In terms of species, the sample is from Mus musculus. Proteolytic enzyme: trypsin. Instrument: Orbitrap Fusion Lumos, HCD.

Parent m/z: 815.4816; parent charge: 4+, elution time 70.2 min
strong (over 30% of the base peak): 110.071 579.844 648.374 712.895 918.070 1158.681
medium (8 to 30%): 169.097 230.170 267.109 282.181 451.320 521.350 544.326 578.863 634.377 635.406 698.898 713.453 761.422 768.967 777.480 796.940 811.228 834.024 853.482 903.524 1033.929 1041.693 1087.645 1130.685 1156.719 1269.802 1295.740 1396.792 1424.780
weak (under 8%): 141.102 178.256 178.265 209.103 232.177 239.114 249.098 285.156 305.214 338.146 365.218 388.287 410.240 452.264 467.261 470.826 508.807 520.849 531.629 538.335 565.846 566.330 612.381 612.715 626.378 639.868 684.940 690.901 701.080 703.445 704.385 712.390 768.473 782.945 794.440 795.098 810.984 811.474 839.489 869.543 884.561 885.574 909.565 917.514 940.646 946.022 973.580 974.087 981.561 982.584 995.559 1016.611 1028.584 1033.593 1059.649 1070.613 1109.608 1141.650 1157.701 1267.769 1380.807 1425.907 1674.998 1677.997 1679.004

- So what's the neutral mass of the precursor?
  3257.897 Da, the result of (m/z minus 1.00728) times 4.

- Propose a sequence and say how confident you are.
  * [TMTpro]-RLEAELAAHEPAIQGVLDTGK[TMTpro]K[TMTpro] (very high, 99%)

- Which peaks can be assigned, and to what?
  b10^2 712.895
y12^2 918.070
b8 1158.681
b9^2 648.374
b8^2 579.844
immonium H 110.071
b7^2 544.326
y8^2 713.453
y9^2 777.480
b12^2 796.940
y4^2 521.350
a8 1130.685
b10 1424.780
y6^2 635.406
b11^2 761.422
internal PA 169.097
y6 1269.802
y1 451.320
b7 1087.645
y9-17^2 768.967
y4 1041.693
b9 1295.740
y10^2 834.024
b5 903.524
y5^2 578.863
y5 1156.719
internal HE 267.109
a10 1396.792
parent-17^4 811.228
internal PAI 282.181
b13^2 853.482
y11^2 869.543
internal HE-18 249.098
y3 940.646
internal PAIQ 410.240
b10-17^2 704.385
b5^2 452.264
internal AHE 338.146
a7 1059.649
y3^2 470.826
b15^2 946.022
b6^2 508.807
b14^2 917.514
y13-18^2 isotope 974.087
b8-17 1141.650
y12^3 isotope 612.715
internal PAIQGV 566.330
b16^2 995.559
y7^2 684.940
b3 703.445
b6 1016.611
parent-17^4 isotope 811.474
internal HE-28 239.114
y13^2 982.584
y9-18^2 768.473
b18^2 1109.608
intact tag 305.214
internal QGV 285.156
internal PAIQG 467.261
y12^3 612.381
internal PA-28 141.102
y14^3 701.080
y13-18^2 973.580
b12^3 531.629
parent-18^4 810.984
b7-17 1070.613
internal AH 209.103
y19^4 639.868